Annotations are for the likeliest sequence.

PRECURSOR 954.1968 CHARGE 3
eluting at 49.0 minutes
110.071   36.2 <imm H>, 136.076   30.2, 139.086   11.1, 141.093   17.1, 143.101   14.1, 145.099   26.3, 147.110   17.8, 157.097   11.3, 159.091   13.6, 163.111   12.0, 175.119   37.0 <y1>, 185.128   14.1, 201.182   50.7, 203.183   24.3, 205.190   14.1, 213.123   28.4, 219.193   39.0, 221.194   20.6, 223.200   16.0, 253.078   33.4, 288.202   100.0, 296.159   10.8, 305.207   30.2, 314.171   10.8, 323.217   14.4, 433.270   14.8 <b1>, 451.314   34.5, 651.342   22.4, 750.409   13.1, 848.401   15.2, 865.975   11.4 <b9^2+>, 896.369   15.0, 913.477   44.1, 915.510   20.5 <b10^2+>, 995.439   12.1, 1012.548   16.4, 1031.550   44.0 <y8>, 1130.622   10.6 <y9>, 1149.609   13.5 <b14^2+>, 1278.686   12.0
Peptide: [iTRAQ8plex]-QELELDEHK[iTRAQ8plex]VPIEELFQR (90%)
Mods: an iTRAQ 8-plex tag on the N-terminus and an iTRAQ 8-plex tag on K9
Formula: C114[13C]14H206N32[15N]2O39
Calculated monoisotopic mass: 2859.5592 Da
Precursor mass error: +3.3 ppm
Matched intensity: 20%
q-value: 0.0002

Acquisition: Sample: Penaeus vannamei. Shrimp (Penaeus vannamei) were injected with dsRNA against interferon regulatory factor (PvIRF) or control EGFP dsRNA, then infected with white spot syndrome virus 12 h later. Hepatopancreas was collected 12 h after infection, pooled into three subgroups per group, and profiled by iTRAQ quantitative proteomics. Sample conditions: material: hepatopancreas; treatment: white spot syndrome virus infection; time: 12 h post infection. Digest: trypsin. The peptides were measured on Q Exactive HF.